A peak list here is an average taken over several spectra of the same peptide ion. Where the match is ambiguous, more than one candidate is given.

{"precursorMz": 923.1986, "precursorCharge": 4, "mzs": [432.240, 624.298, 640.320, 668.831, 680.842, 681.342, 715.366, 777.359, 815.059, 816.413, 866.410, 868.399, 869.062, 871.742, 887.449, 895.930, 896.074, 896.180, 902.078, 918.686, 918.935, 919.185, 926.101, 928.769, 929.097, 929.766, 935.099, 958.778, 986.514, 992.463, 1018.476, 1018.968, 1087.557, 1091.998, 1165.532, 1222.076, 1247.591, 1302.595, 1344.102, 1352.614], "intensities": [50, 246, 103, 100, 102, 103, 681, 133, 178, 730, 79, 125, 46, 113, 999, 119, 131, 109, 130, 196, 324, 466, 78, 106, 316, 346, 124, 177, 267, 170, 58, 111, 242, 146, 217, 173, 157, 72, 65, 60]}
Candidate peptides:
  KHTAPGVLSMAN(deam)AGPNTN(deam)GSQFFIC(cam)TVATPWLDGK - moderate
  KHTAPGVLSMAN(deam)AGPN(deam)TNGSQFFIC(cam)TVATPWLDGK - very weak
  KHTAPGVLSMAN(deam)AGPNTNGSQ(deam)FFIC(cam)TVATPWLDGK - very weak
These differ only in where the modification sits.
Labelled peaks under the best match:
432.240,y4
624.298,y11(2+)
640.320,b13(2+)
668.831,b14(2+)
680.842,y12(2+)
681.342,y12(2+)+i
715.366,y6
777.359,b23(3+)
815.059,b24(3+)
816.413,y7
868.399,b25(3+)
887.449,y8
902.078,b26(3+)
918.686,precursor-H2O(4+)
918.935,precursor-NH3(4+)
919.185,precursor-NH3(4+)+i
935.099,b27(3+)
958.778,b28(3+)
986.514,y9
992.463,b29(3+)
1018.476,b21(2+)
1018.968,b21(2+)+i
1087.557,y10
1091.998,b22(2+)
1165.532,b23(2+)
1222.076,b24(2+)
1247.591,y11
1344.102,b26-NH3(2+)
1352.614,b26(2+)

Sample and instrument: The sample was taken from Zea mays. These are CID spectra.